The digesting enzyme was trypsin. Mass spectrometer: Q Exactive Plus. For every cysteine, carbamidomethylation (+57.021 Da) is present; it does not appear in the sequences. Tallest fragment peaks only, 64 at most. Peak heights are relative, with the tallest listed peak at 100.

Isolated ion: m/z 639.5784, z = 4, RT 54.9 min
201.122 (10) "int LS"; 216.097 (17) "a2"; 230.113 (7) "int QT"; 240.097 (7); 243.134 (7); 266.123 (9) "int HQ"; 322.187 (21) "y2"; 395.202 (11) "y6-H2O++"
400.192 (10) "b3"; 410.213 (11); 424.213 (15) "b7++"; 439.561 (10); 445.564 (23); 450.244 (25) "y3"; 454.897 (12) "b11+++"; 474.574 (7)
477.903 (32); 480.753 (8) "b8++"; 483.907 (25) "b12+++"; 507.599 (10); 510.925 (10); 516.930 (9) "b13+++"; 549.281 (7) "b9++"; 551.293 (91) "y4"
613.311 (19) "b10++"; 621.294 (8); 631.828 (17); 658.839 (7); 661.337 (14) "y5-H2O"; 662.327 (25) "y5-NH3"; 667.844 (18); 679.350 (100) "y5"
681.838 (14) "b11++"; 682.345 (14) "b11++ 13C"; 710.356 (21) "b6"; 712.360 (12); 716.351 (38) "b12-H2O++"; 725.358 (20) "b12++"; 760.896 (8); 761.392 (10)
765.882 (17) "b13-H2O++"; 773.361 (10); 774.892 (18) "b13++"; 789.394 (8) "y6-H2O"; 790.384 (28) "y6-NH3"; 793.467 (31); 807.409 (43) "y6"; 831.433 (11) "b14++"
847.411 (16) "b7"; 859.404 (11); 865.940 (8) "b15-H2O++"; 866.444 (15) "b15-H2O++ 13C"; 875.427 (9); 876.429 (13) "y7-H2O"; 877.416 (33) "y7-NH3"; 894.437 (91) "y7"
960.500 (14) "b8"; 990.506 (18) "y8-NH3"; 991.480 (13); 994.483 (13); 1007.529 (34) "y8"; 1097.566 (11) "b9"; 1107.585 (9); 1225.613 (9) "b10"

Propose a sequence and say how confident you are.
DQRPVNHLHQHSVLSQQTQFR - very high, 99%

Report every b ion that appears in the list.
b3, b6, b7, b8, b9, b10, b11, b12, b13 and b14.